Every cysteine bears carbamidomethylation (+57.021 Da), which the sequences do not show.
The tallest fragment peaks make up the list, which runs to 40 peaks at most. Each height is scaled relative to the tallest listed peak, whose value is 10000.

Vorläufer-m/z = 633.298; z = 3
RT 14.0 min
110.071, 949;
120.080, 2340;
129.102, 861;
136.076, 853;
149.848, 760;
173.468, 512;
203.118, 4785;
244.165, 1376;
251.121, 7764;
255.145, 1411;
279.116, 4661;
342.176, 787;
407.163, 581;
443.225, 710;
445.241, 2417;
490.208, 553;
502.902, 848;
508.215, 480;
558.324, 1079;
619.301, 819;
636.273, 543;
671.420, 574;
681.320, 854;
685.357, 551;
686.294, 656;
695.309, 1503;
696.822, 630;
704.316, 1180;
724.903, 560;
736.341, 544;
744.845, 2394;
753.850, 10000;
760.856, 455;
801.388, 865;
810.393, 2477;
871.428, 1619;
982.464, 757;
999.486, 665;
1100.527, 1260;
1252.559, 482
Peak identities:
  255.15 y(2)
  342.18 y(3)
  443.23 y(4)
  685.36 y(5)
  871.43 y(7)
  999.49 y(8)
  1100.53 y(9)
  619.30 y(10)^2+
  753.85 y(13)^2+
  502.90 y(13)^3+
  810.39 y(14)^2+
  279.12 b(2)
  982.46 y(8)-NH3
  744.85 y(13)-H2O^2+
  801.39 y(14)-H2O^2+
  251.12 a(2)
  508.22 internal-PGDHT
  636.27 internal-PGDHTQ
  110.07 imm(H)
  120.08 imm(F)
Sequence: FMLPGDHTQGEK(+114.04)TSHV
Reliability: confident
Alternative assignments: none close
Calculated monoisotopic mass: 1896.8788 Da
Explained intensity: 66%
Neutral mass: 1896.872 Da
Order not fixed by the main ion series: F1-M2, P4-D6, G10-E11, H15-V16

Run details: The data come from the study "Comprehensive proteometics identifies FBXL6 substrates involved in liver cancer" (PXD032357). The sample analysed here came from Mus musculus. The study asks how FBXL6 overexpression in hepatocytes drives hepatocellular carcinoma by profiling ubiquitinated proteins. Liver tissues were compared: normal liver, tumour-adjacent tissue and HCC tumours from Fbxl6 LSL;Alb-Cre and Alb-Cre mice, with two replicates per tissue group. Sample conditions: material: liver tissue; health: hepatocellular carcinoma. Protein cleavage by trypsin. The fragmentation method was HCD, and the measurements were made on Orbitrap Fusion.